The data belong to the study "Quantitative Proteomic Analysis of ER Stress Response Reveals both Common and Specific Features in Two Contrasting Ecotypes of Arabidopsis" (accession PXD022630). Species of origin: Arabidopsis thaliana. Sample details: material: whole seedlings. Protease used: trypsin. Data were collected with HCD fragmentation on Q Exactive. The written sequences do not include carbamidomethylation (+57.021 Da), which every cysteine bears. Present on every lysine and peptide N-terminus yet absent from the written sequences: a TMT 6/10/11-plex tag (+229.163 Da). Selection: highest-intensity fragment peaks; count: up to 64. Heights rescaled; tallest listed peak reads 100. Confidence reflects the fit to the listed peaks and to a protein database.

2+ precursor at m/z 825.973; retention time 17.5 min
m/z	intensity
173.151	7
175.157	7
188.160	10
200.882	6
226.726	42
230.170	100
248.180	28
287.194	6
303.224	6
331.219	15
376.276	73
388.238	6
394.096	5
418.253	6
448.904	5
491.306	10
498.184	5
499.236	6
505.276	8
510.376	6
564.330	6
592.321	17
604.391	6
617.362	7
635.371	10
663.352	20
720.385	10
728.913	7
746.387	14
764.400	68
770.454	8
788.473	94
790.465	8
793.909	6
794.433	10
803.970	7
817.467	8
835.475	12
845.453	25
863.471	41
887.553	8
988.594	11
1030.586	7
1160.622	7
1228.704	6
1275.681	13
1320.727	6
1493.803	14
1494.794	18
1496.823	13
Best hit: TSSSATVPSLDK, probability 90%
Mods: only the fixed ones
Molecular formula: C65[13C]8H125N15[15N]2O25
Calculated mass: 1649.9242 Da
Bond coverage: 10 of 11
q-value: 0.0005
Precursor neutral mass: 1649.931 Da
Assigned peaks: {"230.170": "intact tag", "303.224": "a1", "331.219": "b1", "376.276": "y1", "418.253": "b2", "491.306": "y2", "505.276": "b3", "564.330": "a4", "592.321": "b4", "604.391": "y3", "617.362": "y10^2+", "663.352": "b5", "746.387": "b6-H2O", "764.400": "b6", "770.454": "y5-H2O", "788.473": "y5", "817.467": "prec-NH3^2+", "835.475": "a7", "845.453": "b7-H2O", "863.471": "b7", "887.553": "y6", "988.594": "y7", "1160.622": "b10", "1275.681": "b11", "1320.727": "y11"}